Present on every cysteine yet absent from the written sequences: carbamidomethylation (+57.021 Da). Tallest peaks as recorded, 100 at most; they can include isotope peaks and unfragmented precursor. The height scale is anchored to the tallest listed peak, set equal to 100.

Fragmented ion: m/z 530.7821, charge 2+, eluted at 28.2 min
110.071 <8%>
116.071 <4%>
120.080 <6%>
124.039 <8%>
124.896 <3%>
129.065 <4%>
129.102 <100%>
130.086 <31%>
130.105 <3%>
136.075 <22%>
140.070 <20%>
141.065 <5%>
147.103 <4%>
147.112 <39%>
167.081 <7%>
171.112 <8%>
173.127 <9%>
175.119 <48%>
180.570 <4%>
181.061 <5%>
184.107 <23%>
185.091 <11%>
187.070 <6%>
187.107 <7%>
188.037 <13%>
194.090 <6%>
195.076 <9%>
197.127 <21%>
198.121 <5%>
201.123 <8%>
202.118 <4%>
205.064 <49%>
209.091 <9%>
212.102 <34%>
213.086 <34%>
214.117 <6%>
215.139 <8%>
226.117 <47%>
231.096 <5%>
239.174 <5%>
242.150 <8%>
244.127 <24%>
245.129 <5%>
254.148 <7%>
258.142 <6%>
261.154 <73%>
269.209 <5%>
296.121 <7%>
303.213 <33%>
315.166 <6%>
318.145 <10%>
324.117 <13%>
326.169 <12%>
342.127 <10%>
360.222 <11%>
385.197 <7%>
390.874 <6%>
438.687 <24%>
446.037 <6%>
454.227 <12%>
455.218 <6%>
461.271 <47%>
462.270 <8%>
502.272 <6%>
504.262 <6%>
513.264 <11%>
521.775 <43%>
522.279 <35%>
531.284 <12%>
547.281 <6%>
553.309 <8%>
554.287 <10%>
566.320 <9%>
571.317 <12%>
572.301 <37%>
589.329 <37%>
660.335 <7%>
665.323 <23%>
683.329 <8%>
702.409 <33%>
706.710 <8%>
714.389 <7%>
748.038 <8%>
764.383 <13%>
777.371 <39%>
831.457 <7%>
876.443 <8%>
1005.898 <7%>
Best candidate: QTEIQTVNK
Confidence: confident, 99%
Alternatives: none found
Elemental formula: C44H77N13O17
Calculated mass: 1059.5560 Da
Mass error: -6.0 ppm
Protein: Aspartate--tRNA ligase, cytoplasmic (DARS1, P14868)
Organism: Homo sapiens
Order taken from the database: Q1-T2
Labelled peaks: y1-H2O = 129.102, y2 = 261.154, y4 = 461.271, p-H2O^2+ = 521.775, y1 = 147.112, y5-NH3 = 572.301, y5 = 589.329, p-H2O^2+ isotope = 522.279, b2-NH3 = 213.086, b2-H2O = 212.102, y6 = 702.409, y1-NH3 = 130.086, y2-NH3 = 244.127, b4-H2O = 454.227, y5-H2O = 571.317, y3 = 360.222, b3-NH3 = 342.127, y4 isotope = 462.270, b6-H2O = 683.329, y7 = 831.457, b4-NH3 = 455.218, int. TVN = 315.166, y2-NH3 isotope = 245.129, a2 = 202.118, y1-H2O isotope = 130.105

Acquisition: organism=Homo sapiens. Fragmentation mode: HCD.